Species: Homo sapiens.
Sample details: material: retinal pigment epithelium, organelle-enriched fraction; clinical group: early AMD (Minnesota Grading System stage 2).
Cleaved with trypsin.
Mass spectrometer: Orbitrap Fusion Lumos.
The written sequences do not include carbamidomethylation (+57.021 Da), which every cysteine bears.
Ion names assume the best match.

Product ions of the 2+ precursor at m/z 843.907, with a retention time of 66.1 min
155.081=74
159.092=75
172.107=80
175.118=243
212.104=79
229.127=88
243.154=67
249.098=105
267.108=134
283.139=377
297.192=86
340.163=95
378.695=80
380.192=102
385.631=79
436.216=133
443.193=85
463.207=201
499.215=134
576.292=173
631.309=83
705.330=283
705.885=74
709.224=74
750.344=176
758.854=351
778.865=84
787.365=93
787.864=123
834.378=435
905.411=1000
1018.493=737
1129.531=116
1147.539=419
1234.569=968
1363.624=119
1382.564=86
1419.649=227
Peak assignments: y1 +R at 175.118, y3 +CQ at 463.207, y4 +L at 576.292, y5 +E at 705.330, y6 +E at 834.378, y7 +A at 905.411, y8 +I at 1018.493, y9 +E at 1147.539, y10 +S at 1234.569, y12 +GQ at 1419.649, y13++ +P at 758.854, y14++ +G at 787.365, y9-H2O at 1129.531, y13-NH3++ at 750.344, b5-NH3 at 436.216, GP internal at 155.081, GPG internal at 212.104, PGQ internal at 283.139, GPGQ internal at 340.163, PGQSE internal at 499.215, y14++ 13C at 787.864
Suggested sequence: LGPGQSEIAEELCQR
Confidence: confident
Alternative assignments: nothing close
Mods: only the fixed ones
Share of listed intensity explained: 81%
Protein match: Myomegalin (PDE4DIP, Q5VU43)
Residues: 605-619
Taxon: Homo sapiens
Observed mass: 1685.799 Da
Residues whose order the peaks leave open: G4-Q5, C13-Q14